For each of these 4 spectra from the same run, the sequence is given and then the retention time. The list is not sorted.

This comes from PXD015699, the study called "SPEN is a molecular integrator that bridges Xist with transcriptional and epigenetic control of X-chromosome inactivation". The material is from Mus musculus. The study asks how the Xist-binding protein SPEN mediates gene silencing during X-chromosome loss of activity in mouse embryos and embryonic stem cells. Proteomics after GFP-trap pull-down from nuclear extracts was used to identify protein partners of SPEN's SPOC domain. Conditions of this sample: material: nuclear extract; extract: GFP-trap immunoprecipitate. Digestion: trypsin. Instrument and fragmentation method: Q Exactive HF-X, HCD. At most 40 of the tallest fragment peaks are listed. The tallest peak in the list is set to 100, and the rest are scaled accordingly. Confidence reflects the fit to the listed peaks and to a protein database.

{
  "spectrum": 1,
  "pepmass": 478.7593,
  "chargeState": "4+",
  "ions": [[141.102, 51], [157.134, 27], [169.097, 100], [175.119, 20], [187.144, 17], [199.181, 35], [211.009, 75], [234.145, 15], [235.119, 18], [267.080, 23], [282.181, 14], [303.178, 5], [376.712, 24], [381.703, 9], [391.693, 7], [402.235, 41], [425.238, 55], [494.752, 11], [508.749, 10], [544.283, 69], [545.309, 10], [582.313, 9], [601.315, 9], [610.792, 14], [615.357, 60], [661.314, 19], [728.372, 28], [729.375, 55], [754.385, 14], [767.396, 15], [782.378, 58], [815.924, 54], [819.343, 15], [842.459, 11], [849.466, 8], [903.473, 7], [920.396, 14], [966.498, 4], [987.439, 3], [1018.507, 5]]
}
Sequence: PAIPTNRPSEPHAQLQR
Confidence: 0.99
Ions assigned: 141.102 (a2); 169.097 (b2); 175.119 (y1); 235.119 (int(PH)); 282.181 (b3); 303.178 (y2); 376.712 (y6^2+); 425.238 (y7^2+); 544.283 (y14^3+); 615.357 (y5); 767.396 (y13^2+); 815.924 (y14^2+); 849.466 (y7)
Retention time: 41.9 min

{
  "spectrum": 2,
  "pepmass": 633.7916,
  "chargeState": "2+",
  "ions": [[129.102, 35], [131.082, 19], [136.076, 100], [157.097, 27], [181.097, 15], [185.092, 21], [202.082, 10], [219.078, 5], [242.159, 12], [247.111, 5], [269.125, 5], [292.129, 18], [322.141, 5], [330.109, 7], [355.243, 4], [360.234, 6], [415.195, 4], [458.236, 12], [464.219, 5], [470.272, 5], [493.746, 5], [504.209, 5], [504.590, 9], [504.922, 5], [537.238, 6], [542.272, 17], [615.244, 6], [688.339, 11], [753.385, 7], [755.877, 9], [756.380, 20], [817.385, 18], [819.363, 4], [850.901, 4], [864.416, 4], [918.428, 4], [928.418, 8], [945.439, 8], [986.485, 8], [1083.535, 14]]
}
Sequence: SAYQEAM[Oxidation]DISK[Label:13C(6)15N(2)]
Confidence: 0.99
Ions assigned: 131.082 (a2); 136.076 (Imm-Y); 242.159 (y2); 322.141 (b3); 355.243 (y3); 464.219 (y8-18^2+); 470.272 (y4); 688.339 (y6); 753.385 (y7-64); 817.385 (y7); 928.418 (y8-17); 945.439 (y8)
Retention time: 34.9 min

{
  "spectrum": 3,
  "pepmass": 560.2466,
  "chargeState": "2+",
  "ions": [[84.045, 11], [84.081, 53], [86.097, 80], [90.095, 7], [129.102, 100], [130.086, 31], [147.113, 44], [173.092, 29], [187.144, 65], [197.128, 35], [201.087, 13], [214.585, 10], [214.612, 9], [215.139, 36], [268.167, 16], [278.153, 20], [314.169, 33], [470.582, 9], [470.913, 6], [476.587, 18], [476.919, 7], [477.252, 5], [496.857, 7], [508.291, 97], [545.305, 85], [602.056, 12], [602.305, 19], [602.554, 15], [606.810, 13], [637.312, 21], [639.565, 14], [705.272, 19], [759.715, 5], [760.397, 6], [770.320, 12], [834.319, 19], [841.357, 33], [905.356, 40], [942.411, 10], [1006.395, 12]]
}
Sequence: LTAEEM[Oxidation]DER[Label:13C(6)15N(4)]
Confidence: 0.99
Ions assigned: 84.045 (Imm-E-18); 86.097 (Imm-L/I); 187.144 (a2); 197.128 (b2-18); 215.139 (b2); 268.167 (b3-18); 314.169 (y2); 705.272 (y5); 770.320 (y6-64); 834.319 (y6); 841.357 (y7-64); 905.356 (y7); 1006.395 (y8)
Retention time: 22.9 min

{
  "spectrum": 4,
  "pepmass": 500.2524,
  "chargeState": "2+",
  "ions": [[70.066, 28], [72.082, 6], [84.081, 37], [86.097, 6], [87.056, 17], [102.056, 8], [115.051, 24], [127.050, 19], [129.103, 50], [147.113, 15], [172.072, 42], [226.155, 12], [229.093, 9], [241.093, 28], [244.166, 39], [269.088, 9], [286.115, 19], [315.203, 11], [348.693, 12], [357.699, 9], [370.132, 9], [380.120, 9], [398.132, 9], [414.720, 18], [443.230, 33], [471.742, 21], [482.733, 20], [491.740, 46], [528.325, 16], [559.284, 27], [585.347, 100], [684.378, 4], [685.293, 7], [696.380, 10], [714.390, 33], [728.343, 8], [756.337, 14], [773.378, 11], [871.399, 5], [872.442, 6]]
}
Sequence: GGGNEGGRAPK
Confidence: 0.99
Ions assigned: 70.066 (Imm-P); 84.081 (Imm-K-17); 87.056 (a2); 102.056 (Imm-E); 115.051 (b2); 129.103 (y1-18); 147.113 (y1); 172.072 (b3); 226.155 (y2-18); 229.093 (int(GGN)); 244.166 (y2); 269.088 (b4-17); 286.115 (b4); 315.203 (y3); 348.693 (y7-18^2+); 357.699 (y7^2+); 398.132 (b5-17); 414.720 (y8^2+); 443.230 (y9^2+); 471.742 (y10^2+); 491.740 (parent-17^2+); 528.325 (y5); 585.347 (y6); 696.380 (y7-18); 714.390 (y7); 728.343 (a9); 756.337 (b9)
Retention time: 21.4 min